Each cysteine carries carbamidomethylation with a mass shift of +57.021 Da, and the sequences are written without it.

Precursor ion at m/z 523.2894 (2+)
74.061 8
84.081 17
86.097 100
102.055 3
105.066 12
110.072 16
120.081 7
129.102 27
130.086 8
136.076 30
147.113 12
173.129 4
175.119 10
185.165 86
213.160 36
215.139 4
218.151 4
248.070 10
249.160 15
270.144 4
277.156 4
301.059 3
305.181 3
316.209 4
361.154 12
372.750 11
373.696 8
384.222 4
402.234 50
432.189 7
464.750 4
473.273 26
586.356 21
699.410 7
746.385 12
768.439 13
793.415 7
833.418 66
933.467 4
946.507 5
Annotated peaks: 147.113 y_1, 218.151 y_2, 305.181 y_3, 402.234 y_4, 473.273 y_5, 586.356 y_6, 746.385 y_7, 373.696 y_7^2, 833.418 y_8, 946.507 y_9, 213.160 b_2, 129.102 y_1-18, 130.086 y_1-17, 384.222 y_4-18, 464.750 y_9-18^2, 185.165 a_2, 248.070 int SC, 361.154 int LSC, 432.189 int SCIA, 84.081 immonium K-17, 86.097 immonium L/I
Possible identities:
1) VLSCIAPSAK | almost certain
Modifications: only the fixed ones | Molecular formula: C45H80N12O14S | Monoisotopic mass: 1044.5638 Da | Bonds covered: 9 of 9 | Source protein: Condensin complex subunit 3 (NCAPG, Q9BPX3) | Residues: 199-208 | Species: Homo sapiens | Precursor neutral mass: 1044.564 Da | Stretches of unproven order: none

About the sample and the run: Sample species: Homo sapiens. Experimental condition: run type: fraction series; strain: MHCC97H; material: cells; health: hepatocellular carcinoma; method: Q Exactive, data-dependent LC-MS/MS; fraction: fraction 11. The technique used to fragment the peptides was HCD.